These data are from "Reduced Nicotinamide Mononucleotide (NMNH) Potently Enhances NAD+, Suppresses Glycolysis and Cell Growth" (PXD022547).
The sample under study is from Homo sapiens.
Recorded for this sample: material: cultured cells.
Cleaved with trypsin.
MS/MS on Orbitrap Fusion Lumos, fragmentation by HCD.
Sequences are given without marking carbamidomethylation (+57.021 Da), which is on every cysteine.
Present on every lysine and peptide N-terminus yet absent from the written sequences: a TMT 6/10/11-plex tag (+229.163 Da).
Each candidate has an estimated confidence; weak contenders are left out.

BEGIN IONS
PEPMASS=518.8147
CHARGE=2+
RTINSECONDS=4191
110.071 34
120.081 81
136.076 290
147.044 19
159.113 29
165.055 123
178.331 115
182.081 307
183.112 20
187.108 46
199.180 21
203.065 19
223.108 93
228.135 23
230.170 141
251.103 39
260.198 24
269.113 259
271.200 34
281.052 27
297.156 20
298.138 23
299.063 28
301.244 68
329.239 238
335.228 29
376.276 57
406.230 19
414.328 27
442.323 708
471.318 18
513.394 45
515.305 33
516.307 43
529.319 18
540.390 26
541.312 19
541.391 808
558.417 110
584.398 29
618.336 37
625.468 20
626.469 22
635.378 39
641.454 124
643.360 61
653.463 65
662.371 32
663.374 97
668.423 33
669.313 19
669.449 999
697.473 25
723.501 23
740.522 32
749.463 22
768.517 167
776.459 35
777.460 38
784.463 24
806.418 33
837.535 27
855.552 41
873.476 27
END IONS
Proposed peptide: VLVQVSY
Conf.: 0.99
PTMs: only the fixed ones
Elemental formula: C46[13C]4H82N9[15N]O13
Precursor mass error: -1.8 ppm
Matched intensity: 72%
Bonds covered: 6 of 6
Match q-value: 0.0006
Measured neutral mass: 1035.615 Da
Order taken from the database: none
What each peak is: b(4) = 669.45 | b(3) = 541.39 | b(2) = 442.32 | y(1) = 182.08 | immonium Y = 136.08 | y(2) = 269.11 | b(1) = 329.24 | b(5) = 768.52 | whole tag = 230.17 | a(4) = 641.45 | a(1) = 301.24 | int VS = 187.11 | a(3) = 513.39 | b(6) = 855.55 | y(2)-H2O = 251.10 | a(5) = 740.52 | int VS-CO = 159.11 | b(6)-H2O = 837.54 | a(2) = 414.33 | int VQ = 228.14